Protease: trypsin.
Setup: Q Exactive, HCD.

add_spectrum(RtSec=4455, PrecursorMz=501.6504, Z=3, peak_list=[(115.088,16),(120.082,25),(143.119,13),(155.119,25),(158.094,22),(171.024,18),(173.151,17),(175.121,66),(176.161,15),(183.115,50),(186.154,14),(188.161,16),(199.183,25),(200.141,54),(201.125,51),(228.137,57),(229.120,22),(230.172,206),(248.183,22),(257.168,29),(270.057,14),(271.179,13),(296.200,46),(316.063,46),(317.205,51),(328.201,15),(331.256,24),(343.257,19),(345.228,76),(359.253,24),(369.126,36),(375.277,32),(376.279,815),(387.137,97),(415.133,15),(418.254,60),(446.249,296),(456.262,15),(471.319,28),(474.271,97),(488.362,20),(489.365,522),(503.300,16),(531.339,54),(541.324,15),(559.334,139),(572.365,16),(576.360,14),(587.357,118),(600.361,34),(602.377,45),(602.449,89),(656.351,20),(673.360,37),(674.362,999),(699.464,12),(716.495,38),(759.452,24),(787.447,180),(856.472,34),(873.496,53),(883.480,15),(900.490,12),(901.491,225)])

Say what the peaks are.
y1 +K(tmt) (376.28), y2 +I (489.37), y3 +L (602.45), y4 +N (716.50), b1 +(tmt)-S (317.21), b2 +E (446.25), b3 +I (559.33), b4 +D (674.36), b5 +L (787.45), b6 +N (901.49), y1-NH3 (359.25), y4-NH3 (699.46), b3-H2O (541.32), b4-H2O (656.35), b6-H2O (883.48), a2 (418.25), a3 (531.34), a5 (759.45), a6 (873.50), internal LN-CO (200.14), internal ID-CO (201.13), internal LN (228.14), internal ID (229.12), tag ion (230.17)

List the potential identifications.
* (tmt)-SEIDLNLIK(tmt) - confident, 99%